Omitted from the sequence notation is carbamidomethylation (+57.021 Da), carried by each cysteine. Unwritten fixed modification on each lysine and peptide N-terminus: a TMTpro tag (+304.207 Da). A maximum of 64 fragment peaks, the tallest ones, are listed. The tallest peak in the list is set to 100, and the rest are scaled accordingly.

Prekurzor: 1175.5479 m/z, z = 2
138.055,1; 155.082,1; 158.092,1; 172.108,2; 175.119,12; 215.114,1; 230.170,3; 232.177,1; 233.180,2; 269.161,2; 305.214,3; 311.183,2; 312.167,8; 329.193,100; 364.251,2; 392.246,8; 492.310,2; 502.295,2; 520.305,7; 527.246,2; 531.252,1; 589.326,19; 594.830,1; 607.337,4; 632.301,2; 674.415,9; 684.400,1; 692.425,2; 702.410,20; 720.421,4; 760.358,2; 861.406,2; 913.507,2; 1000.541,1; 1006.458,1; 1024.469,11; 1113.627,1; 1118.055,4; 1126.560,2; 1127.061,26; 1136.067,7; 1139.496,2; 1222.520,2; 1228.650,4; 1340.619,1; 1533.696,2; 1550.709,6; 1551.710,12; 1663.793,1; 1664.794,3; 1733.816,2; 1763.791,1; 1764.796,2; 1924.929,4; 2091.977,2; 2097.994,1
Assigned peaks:
175.119  y1
329.193  y3
531.252  y5
632.301  y6
760.358  y7
861.406  y8
1024.469  y9
1139.496  y10
1550.709  y14
1663.793  y15
392.246  b1
520.305  b2
158.092  y1-NH3
215.114  y2-NH3
311.183  y3-H2O
312.167  y3-NH3
1006.458  y9-H2O
502.295  b2-H2O
589.326  b3-H3PO4
702.410  b4-H3PO4
913.507  b6-H3PO4
1000.541  b7-H3PO4
1113.627  b8-H3PO4
1228.650  b9-H3PO4
364.251  a1
492.310  a2
1126.560  parent-H3PO4++
155.082  internal-PG
527.246  internal-PNSLD
305.214  cleaved tag
Call: SQS(+79.97)LPNSLDYTQTSDPGR
Confidence: 0.95
Elemental formula: C89[13C]7H154N25[15N]2O39P; Monoisotopic mass: 2349.0810 Da; Intensity explained: 70%; Backbone bonds with an ion: 12 of 17; Observed mass: 2349.081 Da; Order not fixed by the main ion series: P5-L8, S14-D15, P16-G17

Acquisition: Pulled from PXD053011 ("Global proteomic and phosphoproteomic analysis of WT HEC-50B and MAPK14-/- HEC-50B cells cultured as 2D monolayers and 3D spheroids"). Sample origin: Homo sapiens. Sample conditions: strain: HEC-50B; material: cells; time: 12 days culture; extract: phosphopeptides (Fe-NTA enrichment); mixed conditions: wild type and MAPK14 knockout, 2D monolayer and 3D spheroid; fraction: 2. Proteins were subjected to digestion with trypsin. Acquisition details: instrument Orbitrap Exploris 480, fragmentation HCD.